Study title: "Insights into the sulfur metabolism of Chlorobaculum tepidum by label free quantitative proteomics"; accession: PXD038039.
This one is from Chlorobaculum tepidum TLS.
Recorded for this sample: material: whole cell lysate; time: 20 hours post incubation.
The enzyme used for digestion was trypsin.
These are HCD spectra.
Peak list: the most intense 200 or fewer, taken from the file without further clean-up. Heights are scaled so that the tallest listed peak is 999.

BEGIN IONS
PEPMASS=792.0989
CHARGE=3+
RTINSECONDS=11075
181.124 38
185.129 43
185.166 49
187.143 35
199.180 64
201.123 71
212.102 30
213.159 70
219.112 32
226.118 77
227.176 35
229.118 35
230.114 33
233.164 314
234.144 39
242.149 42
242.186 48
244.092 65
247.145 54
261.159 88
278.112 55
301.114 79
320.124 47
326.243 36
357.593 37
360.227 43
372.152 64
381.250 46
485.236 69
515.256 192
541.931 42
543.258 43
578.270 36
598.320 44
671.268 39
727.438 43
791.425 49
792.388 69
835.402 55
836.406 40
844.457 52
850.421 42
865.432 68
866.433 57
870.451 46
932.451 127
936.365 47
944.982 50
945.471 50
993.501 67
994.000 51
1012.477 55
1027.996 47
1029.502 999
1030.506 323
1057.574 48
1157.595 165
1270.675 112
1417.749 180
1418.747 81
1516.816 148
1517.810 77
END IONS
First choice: IFGDQALLVFLKPPSMEELAR
Est. probability: 0.90
Mods: none | Explained intensity: 72% | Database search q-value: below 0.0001 | Organism: Chlorobaculum tepidum | Measured neutral mass: 2373.275 Da | Residues whose order the peaks leave open: I1-F2, G3-L8, S15-R21
Ion assignments: 185.129 (internal AL) | 185.166 (internal LV-CO) | 199.180 (internal LL-CO) | 213.159 (internal LV) | 227.176 (internal LL) | 233.164 (a(2)) | 242.186 (internal LK) | 244.092 (internal DQ) | 247.145 (internal VF) | 261.159 (b(2)) | 301.114 (internal GDQ) | 320.124 (internal FGD) | 326.243 (internal LLV) | 360.227 (internal LVF) | 372.152 (internal GDQA) | 515.256 (y(9)^2) | 543.258 (b(5)-H2O) | 671.268 (internal PPSMEE) | 835.402 (y(7)) | 836.406 (y(7)+i) | 932.451 (y(8)) | 1012.477 (y(9)-NH3) | 1029.502 (y(9)) | 1030.506 (y(9)+i) | 1057.574 (y(19)^2) | 1157.595 (y(10)) | 1270.675 (y(11)) | 1417.749 (y(12)) | 1418.747 (y(12)+i) | 1516.816 (y(13)) | 1517.810 (y(13)+i)